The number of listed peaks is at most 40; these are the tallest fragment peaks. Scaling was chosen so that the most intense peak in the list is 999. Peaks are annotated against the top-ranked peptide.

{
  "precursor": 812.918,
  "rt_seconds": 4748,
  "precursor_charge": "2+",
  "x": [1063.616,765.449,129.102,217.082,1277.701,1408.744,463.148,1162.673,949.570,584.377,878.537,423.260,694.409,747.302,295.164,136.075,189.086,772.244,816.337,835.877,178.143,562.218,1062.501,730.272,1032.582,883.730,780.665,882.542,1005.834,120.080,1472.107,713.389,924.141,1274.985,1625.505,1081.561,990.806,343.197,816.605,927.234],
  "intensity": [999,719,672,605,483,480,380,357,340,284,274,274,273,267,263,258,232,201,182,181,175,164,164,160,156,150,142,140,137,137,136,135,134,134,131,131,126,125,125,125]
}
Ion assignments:
- y2 +LY, 295.164
- y3 +K, 423.260
- y6 +GTL, 694.409
- y7 +A, 765.449
- y8 +I, 878.537
- y9 +A, 949.570
- y10 +N, 1063.616
- y11 +V, 1162.673
- y12 +D, 1277.701
- y13 +M, 1408.744
- b2 +SE, 217.082
- b4 +MD, 463.148
- b5 +V, 562.218
- b7 +NA, 747.302
- b7-NH3, 730.272
- a2, 189.086
- internal IAGT, 343.197
- Y immonium, 136.075
Call: SEMDVNAIAGTLKLY (0.99)
Molecular formula: C71H117N17O24S
Matched intensity: 63%
Cleavages seen: 10 of 14
Organism: Homo sapiens
Observed mass: 1623.821 Da
Order not fixed by the main ion series: S1-E2, G10-L12, L14-Y15

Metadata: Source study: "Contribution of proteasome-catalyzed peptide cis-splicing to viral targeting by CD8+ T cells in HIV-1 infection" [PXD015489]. The sample was prepared from Homo sapiens. Cells lysed, HLA-I complexes immunoprecipitated with W6/32, peptides acid-eluted, RP-HPLC fractionated (odd/even pools without beta2-microglobulin), label-free LC-MS/MS on Orbitrap Fusion Lumos with de novo sequencing. Conditions of this sample: strain: C8166; material: T cell line cells; treatment: uninfected; extract: HLA class I-bound peptides (W6/32 immunoprecipitation). No protease was used to prepare these peptides. MS used: Orbitrap Fusion Lumos.